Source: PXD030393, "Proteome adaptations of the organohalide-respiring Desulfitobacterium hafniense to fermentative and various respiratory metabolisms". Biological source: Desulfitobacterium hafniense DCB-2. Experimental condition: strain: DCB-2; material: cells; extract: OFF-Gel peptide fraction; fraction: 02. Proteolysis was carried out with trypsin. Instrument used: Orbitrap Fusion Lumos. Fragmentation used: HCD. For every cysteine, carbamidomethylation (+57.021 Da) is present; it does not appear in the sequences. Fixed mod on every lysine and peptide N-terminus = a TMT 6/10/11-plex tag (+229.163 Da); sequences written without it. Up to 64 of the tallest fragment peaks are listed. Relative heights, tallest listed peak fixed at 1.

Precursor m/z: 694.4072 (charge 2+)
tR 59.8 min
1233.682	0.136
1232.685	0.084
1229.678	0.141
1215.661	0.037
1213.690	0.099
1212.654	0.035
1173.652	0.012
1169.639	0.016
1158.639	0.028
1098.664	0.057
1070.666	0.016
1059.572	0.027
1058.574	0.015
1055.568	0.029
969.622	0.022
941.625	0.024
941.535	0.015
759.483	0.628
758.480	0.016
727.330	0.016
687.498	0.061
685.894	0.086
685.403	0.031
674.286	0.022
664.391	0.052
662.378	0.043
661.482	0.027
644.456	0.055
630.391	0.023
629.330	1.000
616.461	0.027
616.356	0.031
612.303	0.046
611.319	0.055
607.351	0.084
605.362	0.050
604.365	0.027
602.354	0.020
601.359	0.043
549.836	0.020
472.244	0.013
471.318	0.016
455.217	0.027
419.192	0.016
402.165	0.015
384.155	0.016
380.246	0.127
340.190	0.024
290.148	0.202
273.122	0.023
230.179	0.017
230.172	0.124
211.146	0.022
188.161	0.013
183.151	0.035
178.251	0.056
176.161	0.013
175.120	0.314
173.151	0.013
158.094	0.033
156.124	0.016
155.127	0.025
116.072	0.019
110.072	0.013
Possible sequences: {"GKDPLEDR": 0.98}
Molecular formula: C54[13C]8H104N14[15N]2O19
Backbone bonds with an ion: 5 of 7
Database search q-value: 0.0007
Protein: Anthranilate synthase (Dhaf_4375, B8FVH8)
Measured neutral mass: 1386.800 Da
Order not shown by the fragments: G1-K2, P4-L5
Fragment ions:
1233.682	0.136 (?)
1232.685	0.084 (?)
1229.678	0.141 (?)
1215.661	0.037 (?)
1213.690	0.099 (b7)
1212.654	0.035 (?)
1173.652	0.012 (?)
1169.639	0.016 (?)
1158.639	0.028 (?)
1098.664	0.057 (b6)
1070.666	0.016 (a6)
1059.572	0.027 (?)
1058.574	0.015 (?)
1055.568	0.029 (?)
969.622	0.022 (b5)
941.625	0.024 (a5)
941.535	0.015 (?)
759.483	0.628 (b3)
758.480	0.016 (?)
727.330	0.016 (y6-NH3)
687.498	0.061 (?)
685.894	0.086 (precursor-NH3++)
685.403	0.031 (precursor-H2O++)
674.286	0.022 (?)
664.391	0.052 (?)
662.378	0.043 (?)
661.482	0.027 (?)
644.456	0.055 (b2)
630.391	0.023 (?)
629.330	1.000 (y5)
616.461	0.027 (a2)
616.356	0.031 (?)
612.303	0.046 (y5-NH3)
611.319	0.055 (y5-H2O)
607.351	0.084 (b7++)
605.362	0.050 (?)
604.365	0.027 (?)
602.354	0.020 (?)
601.359	0.043 (?)
549.836	0.020 (b6++)
472.244	0.013 (?)
471.318	0.016 (?)
455.217	0.027 (internal DPLE)
419.192	0.016 (y3)
402.165	0.015 (y3-NH3)
384.155	0.016 (?)
380.246	0.127 (?)
340.190	0.024 (internal PLE)
290.148	0.202 (y2)
273.122	0.023 (y2-NH3)
230.179	0.017 (?)
230.172	0.124 (tag ion)
211.146	0.022 (internal PL)
188.161	0.013 (?)
183.151	0.035 (internal PL-CO)
178.251	0.056 (?)
176.161	0.013 (?)
175.120	0.314 (y1)
173.151	0.013 (?)
158.094	0.033 (y1-NH3)
156.124	0.016 (?)
155.127	0.025 (?)
116.072	0.019 (?)
110.072	0.013 (?)